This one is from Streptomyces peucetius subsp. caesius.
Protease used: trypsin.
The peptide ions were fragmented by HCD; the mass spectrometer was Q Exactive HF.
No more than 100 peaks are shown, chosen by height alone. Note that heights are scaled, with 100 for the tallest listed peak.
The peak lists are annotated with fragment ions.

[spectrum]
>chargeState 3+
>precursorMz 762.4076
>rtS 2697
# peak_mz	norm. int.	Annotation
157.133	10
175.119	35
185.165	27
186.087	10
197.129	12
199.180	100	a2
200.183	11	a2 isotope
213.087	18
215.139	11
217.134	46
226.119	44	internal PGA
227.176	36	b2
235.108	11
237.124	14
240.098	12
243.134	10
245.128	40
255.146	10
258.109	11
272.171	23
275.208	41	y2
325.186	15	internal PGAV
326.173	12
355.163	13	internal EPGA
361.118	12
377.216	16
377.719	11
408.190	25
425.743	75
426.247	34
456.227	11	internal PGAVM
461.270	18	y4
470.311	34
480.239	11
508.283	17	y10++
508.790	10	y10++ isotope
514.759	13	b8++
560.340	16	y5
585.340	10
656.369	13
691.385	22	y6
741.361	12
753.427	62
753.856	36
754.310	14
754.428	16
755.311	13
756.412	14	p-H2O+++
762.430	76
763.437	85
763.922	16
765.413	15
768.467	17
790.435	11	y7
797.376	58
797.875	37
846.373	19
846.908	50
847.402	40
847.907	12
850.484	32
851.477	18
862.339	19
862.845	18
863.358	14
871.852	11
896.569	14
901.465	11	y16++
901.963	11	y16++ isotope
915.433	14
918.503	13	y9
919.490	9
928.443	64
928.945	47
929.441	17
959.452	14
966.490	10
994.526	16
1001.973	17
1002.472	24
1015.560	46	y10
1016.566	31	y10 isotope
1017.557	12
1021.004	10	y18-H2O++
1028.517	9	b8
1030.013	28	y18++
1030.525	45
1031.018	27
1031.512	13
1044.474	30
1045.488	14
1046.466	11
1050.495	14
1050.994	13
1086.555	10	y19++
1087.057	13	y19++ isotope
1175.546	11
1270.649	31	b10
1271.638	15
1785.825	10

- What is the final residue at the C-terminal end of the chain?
  K, that is, lysine.

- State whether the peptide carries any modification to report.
  Yes; carbamidomethylation on C5.

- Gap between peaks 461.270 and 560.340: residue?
  The distance between the peaks is 99.070, which fits the residue mass of valine (V), 99.068.

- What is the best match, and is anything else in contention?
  {"IIEQC(+57.02)LDRLEPGAVMVADKK": "99%"}

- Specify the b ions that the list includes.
  b2, b8 and b10.

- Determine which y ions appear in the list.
  y2, y4, y5, y6, y7, y9, y10, y16, y18 and y19.